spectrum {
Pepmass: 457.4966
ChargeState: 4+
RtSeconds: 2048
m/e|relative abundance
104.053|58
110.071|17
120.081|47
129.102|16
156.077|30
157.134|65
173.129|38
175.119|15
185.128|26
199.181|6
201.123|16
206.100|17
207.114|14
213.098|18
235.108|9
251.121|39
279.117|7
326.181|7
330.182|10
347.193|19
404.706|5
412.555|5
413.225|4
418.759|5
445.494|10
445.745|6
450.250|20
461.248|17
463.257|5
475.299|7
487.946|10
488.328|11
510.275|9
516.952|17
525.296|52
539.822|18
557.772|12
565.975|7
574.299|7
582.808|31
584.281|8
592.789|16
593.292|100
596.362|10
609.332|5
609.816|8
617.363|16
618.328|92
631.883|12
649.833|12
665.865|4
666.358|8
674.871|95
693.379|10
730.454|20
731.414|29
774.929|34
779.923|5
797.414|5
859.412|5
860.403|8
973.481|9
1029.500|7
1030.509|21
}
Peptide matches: {"MFSLLADKLDNTFRR": "secure, 99%"}
Modified residues: none
Formula: C81H131N23O23S
Share of listed intensity explained: 63%
Bonds covered: 11 of 14
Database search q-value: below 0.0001
Protein's organism: Akkermansia muciniphila
Observed mass: 1825.957 Da
Marked peaks:
175.119,y1
693.379,y5
347.193,y5²⁺
404.706,y6²⁺
461.248,y7²⁺
525.296,y8²⁺
582.808,y9²⁺
618.328,y10²⁺
412.555,y10³⁺
674.871,y11²⁺
450.250,y11³⁺
731.414,y12²⁺
487.946,y12³⁺
774.929,y13²⁺
516.952,y13³⁺
565.975,y14³⁺
279.117,b2
609.816,y10-NH3²⁺
665.865,y11-H2O²⁺
666.358,y11-NH3²⁺
251.121,a2
157.134,internal LA-CO
173.129,internal SL-CO
185.128,internal LA
201.123,internal SL
207.114,internal FS-CO
235.108,internal FS
104.053,Imm-M
120.081,Imm-F

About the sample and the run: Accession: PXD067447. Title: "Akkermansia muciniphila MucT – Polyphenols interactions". Biological source: Akkermansia muciniphila ATCC BAA-835. Conditions of this sample: strain: MucT (ATCC BAA-835); material: cells; medium: basal medium; treatment: vehicle control; time: 12 h. Protease used: trypsin. Tandem mass spectra were obtained on Orbitrap Exploris 480 by means of HCD fragmentation.